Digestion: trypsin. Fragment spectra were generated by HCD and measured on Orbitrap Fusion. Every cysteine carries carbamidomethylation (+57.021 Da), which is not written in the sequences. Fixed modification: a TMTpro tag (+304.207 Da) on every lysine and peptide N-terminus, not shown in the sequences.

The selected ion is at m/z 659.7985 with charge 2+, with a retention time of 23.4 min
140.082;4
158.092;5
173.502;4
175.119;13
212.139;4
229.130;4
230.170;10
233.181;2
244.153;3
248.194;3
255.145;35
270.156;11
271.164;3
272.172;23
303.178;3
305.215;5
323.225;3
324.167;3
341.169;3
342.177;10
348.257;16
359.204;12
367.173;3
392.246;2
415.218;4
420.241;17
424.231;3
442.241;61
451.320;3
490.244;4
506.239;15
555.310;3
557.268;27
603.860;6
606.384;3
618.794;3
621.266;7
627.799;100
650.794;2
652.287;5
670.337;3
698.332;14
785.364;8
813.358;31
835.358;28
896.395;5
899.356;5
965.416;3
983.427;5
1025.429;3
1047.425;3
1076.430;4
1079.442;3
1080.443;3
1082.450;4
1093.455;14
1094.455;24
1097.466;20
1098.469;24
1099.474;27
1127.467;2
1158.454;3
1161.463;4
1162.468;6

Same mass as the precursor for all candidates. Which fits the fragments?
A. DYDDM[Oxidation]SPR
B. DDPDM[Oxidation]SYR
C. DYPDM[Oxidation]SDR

A, peptide DYDDM[Oxidation]SPR.

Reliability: high
Peak identities: prec-CH4SO^2 at 627.799 | y4-CH4SO at 442.241 | y2-NH3 at 255.145 | b4 at 813.358 | y7-CH4SO at 835.358 | y5-CH4SO at 557.268 | y2 at 272.172 | b1 at 420.241 | y4 at 506.239 | b3 at 698.332 | y1 at 175.119 | y3 at 359.204 | y3-NH3 at 342.177 | a4 at 785.364 | y5 at 621.266 | y1-NH3 at 158.092 | y7 at 899.356 | b5-CH4SO at 896.395 | whole tag at 305.215 | b6-CH4SO at 983.427 | a3 at 670.337 | b6 at 1047.425 | a2 at 555.310 | prec-H2O^2 at 650.794 | a1 at 392.246